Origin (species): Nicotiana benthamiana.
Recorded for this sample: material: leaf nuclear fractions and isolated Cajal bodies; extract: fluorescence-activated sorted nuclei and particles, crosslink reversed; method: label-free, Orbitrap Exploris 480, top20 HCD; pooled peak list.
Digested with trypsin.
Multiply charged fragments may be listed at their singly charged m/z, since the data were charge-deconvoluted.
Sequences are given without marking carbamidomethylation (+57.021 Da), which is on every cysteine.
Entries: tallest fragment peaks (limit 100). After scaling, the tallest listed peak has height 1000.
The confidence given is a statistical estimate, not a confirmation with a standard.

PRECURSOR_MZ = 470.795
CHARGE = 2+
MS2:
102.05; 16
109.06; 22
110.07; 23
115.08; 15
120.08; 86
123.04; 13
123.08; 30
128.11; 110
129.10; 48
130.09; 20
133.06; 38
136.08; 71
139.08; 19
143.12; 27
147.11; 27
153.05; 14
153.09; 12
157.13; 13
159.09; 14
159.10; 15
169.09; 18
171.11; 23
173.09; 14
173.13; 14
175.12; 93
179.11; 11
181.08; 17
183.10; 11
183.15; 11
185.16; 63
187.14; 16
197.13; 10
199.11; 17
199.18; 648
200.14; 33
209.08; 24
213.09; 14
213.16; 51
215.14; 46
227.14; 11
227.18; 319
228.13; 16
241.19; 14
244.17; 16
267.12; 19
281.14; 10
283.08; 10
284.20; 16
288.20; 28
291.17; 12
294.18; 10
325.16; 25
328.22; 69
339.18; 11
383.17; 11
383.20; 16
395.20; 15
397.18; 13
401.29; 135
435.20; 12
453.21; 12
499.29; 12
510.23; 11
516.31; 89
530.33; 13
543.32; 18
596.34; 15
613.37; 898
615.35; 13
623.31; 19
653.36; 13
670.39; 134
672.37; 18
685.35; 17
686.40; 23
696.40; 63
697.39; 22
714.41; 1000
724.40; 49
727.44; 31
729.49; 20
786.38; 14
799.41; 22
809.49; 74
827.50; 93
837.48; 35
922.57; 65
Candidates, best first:
1. LITPDILR	confident
PTMs: none
Formula: C43H77N11O12
Calculated mass: 939.5753 Da
Share of listed intensity explained: 69%
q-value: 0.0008
Residues whose order the peaks leave open: none
Marked peaks: internal TP-CO at 171.11, y1 at 175.12, internal IT-CO at 187.14, internal IT-H2O at 197.13, internal TP at 199.11, a2 at 199.18, internal PD at 213.09, internal IT at 215.14, b2 at 227.18, y2 at 288.20, b3 at 328.22, y3 at 401.29, y4-NH3 at 499.29, y4 at 516.31, y5-NH3 at 596.34, y5 at 613.37, y6-H2O at 696.40, y6-NH3 at 697.39, y6 at 714.41, y7-H2O at 809.49, y7 at 827.50